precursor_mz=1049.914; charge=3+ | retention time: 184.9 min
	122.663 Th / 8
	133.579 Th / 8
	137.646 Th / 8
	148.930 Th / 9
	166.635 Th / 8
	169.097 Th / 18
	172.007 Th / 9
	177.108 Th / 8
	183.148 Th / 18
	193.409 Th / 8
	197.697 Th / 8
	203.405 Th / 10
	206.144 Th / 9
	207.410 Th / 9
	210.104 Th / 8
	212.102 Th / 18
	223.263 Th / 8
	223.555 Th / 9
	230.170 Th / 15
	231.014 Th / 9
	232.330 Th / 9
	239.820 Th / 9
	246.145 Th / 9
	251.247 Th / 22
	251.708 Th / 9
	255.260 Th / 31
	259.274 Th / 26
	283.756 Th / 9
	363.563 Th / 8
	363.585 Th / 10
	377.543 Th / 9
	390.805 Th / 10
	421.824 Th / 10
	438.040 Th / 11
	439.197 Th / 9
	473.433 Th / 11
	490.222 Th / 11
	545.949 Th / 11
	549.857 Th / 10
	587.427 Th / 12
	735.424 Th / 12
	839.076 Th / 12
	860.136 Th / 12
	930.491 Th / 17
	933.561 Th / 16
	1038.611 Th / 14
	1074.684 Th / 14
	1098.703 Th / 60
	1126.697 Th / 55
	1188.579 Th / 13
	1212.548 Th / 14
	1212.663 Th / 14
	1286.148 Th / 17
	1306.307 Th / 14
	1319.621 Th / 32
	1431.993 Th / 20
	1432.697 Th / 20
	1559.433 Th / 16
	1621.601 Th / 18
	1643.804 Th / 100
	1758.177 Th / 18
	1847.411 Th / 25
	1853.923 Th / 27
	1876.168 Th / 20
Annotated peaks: 230.170 (tag ion), 587.427 (b1), 930.491 (y8), 1098.703 (a7), 1126.697 (b7), 1188.579 (y10), 1319.621 (y11), 1432.697 (y12), 1643.804 (y14), 1853.923 (y16)
Best candidate: [TMT6plex]-K[TMT6plex]QGTGPVPAPIPNIMEELVQTQADR (highly likely)
Molecular formula: C132[13C]8H233N35[15N]2O42S
Calculated monoisotopic mass: 3146.7164 Da
Bond coverage: 8 of 24
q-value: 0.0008
Protein: EF-hand domain-containing protein (MGAL_10B044847, A0A8B6BEK1)
Protein positions: 587-611
Residues the ladder does not order: Q2-V7, P8-A9, P10-I11, P12-N13, L18-R25

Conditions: The biological source of the sample is Mytilus galloprovincialis. Sample conditions: run type: fraction series; material: gills; mixed conditions: control, solvent control (acetone) and TDCPP 10 µg/L at 7 and 28 days; extract: high pH reversed-phase peptide fraction; fraction: fraction 6. Protease used: trypsin. Note that the instrument was LTQ Orbitrap Elite.